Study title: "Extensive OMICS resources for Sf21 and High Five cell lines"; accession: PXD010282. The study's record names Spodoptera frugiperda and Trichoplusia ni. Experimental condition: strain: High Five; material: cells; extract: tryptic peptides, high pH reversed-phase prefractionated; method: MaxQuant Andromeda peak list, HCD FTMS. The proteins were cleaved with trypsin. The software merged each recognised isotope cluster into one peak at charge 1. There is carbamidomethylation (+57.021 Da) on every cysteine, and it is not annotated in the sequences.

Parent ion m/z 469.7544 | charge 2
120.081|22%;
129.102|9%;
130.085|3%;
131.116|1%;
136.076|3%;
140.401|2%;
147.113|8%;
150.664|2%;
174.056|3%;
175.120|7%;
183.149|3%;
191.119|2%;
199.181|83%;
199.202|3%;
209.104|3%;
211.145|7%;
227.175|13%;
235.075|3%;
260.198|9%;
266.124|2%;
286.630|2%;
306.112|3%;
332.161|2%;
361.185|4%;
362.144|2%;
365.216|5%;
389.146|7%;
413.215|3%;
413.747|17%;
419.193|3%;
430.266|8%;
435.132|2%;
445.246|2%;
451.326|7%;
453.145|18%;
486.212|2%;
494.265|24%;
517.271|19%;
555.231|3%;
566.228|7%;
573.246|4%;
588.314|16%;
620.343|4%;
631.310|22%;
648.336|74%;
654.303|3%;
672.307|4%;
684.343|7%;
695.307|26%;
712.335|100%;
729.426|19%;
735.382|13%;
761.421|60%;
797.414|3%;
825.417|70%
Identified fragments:
147.113	y_1 +K
260.198	y_2 +I
494.265	y_4 +SM[Oxidation]
712.335	y_5 +W[Dioxidation]
825.417	y_6 +I
413.215	y_6++
227.175	b_2 +II
445.246	b_3 +W[Dioxidation]
129.102	y_1-H2O
130.085	y_1-NH3
430.266	y_4-CH4SO
648.336	y_5-CH4SO
695.307	y_5-NH3
761.421	y_6-CH4SO
199.181	a_2
235.075	int(SM[Oxidation])
332.161	int(IW[Dioxidation])
419.193	int(IW[Dioxidation]S)
435.132	int(W[Dioxidation]SM[Oxidation]-H2O)
453.145	int(W[Dioxidation]SM[Oxidation])
566.228	int(IW[Dioxidation]SM[Oxidation])
ID: IIW[Dioxidation]SM[Oxidation]IK
Posterior probability: 90%
Formula: C43H71N9O12S; Mass error: -0.0 ppm; Intensity explained: 70%; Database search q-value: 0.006; Residues the ladder does not order: S4-M5